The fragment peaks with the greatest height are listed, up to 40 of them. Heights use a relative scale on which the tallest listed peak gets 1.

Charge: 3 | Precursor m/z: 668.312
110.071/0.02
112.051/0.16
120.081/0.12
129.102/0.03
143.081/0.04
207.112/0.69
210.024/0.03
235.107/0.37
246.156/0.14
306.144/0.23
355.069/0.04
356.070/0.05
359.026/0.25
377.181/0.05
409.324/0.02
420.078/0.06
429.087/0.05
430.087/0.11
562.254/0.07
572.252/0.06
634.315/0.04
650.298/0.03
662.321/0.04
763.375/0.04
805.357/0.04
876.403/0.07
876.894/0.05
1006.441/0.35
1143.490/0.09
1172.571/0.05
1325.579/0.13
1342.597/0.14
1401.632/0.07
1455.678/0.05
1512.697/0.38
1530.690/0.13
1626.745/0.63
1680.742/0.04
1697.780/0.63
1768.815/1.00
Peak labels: 246.156 y2, 1006.441 y10, 1143.490 y11, 572.252 y11^2, 1342.597 y13, 1455.678 y14, 1512.697 y15, 1626.745 y16, 1697.780 y17, 1768.815 y18, 235.107 b2, 306.144 b3, 377.181 b4, 1325.579 y13-NH3, 805.357 y16-NH3^2, 1680.742 y17-NH3, 876.403 y18-NH3^2, 207.112 a2, 143.081 AA internal, 110.071 imm(H), 120.081 imm(F)
First choice: SFAANGIQAHPESSTGSDAR [0.90]
Modifications: none
Theoretical neutral mass: 2001.9140 Da
Cleavages seen: 9 of 19
From protein: Deoxynucleotidyltransferase terminal-interacting protein 2 (DNTTIP2, Q5QJE6)
Residues: 25-44
Residues whose order the peaks leave open: S1-F2, Q8-A9, P11-D18, A19-R20

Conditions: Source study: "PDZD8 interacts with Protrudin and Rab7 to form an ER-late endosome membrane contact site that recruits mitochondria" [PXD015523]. Species sampled: Homo sapiens. Proteolysis was carried out with trypsin. Acquisition instrument: Q Exactive Plus. Peaks come from MaxQuant's processed lists, in which most multiply charged fragments are given as 1+.